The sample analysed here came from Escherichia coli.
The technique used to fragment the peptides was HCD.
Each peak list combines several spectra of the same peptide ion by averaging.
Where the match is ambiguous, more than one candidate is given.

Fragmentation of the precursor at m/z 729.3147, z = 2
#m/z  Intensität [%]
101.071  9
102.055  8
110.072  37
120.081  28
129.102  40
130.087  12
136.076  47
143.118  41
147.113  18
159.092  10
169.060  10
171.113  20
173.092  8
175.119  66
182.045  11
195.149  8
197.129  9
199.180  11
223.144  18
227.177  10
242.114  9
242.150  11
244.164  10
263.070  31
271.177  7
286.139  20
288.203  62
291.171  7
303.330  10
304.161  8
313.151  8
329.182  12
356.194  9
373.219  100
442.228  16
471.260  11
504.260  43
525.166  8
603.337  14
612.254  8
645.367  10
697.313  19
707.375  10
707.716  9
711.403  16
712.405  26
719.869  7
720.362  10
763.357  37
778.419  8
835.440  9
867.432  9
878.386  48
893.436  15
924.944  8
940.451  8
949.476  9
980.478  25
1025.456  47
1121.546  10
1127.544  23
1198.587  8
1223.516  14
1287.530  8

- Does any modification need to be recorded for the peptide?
  Affirmative: oxidation on M4 and carbamidomethylation on C7.

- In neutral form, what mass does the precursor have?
  The expression (m/z − 1.00728) × 2 evaluates to 1456.615 Da.

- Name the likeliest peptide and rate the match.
  GIDM(ox)FDC(cam)VMPTR
Confidence: secure, 99%

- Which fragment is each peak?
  {"y3": 373.22, "y1": 175.12, "y7": 878.39, "y8": 1025.46, "y4": 504.26, "a2": 143.12, "y6": 763.36, "immonium F": 120.08, "b3": 286.14, "b2": 171.11, "prec-CH4SO(2+)": 697.31, "y10-CH4SO": 1223.52, "y3-NH3": 356.19, "DM(ox)FD internal": 525.17}

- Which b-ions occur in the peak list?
  b2 and b3.

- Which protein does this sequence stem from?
  Queuine tRNA-ribosyltransferase (tgt, P0A847), residues 259 to 270.

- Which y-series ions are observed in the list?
  y1, y3, y4, y6, y7 and y8.

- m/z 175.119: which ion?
  Ion: y1. m/z: 175.119. Corresponds to the last residue (R), charge 1+.